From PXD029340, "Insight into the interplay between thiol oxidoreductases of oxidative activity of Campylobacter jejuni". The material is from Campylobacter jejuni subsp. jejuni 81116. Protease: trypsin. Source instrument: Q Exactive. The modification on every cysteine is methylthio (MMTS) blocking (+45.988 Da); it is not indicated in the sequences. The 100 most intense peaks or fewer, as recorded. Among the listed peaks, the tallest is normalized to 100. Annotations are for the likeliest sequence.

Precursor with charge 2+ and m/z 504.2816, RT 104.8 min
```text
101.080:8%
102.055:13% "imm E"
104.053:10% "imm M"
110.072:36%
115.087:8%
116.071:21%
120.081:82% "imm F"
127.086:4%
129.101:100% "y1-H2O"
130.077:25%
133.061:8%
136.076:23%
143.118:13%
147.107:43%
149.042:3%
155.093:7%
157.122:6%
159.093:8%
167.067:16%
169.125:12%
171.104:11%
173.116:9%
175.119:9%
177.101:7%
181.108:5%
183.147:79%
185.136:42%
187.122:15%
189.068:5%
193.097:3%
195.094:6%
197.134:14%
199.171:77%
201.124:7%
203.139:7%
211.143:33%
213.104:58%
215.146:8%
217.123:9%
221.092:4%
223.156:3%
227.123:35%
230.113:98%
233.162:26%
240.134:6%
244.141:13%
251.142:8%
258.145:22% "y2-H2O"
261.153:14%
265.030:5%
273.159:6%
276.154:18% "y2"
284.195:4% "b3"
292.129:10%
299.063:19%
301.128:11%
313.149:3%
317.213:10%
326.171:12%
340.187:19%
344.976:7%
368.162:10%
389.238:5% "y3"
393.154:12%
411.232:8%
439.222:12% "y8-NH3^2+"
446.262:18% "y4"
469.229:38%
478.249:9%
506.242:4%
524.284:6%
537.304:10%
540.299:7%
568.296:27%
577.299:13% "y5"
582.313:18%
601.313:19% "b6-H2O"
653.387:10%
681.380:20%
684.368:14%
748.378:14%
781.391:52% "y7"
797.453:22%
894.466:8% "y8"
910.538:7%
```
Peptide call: LIGFMGLEK
How sure: 99%
Close rivals: nothing close
Modifications: none | Elemental formula: C47H78N10O12S | Precursor mass error: -3.5 ppm | Intensity explained: 24% | Backbone bonds with an ion: 7 of 8 | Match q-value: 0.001 | Protein: Large ribosomal subunit assembly factor BipA (typA, A0A5Y6RUH6) | Species: Campylobacter jejuni | Neutral mass: 1006.549 Da | Residues the ladder does not order: E8-K9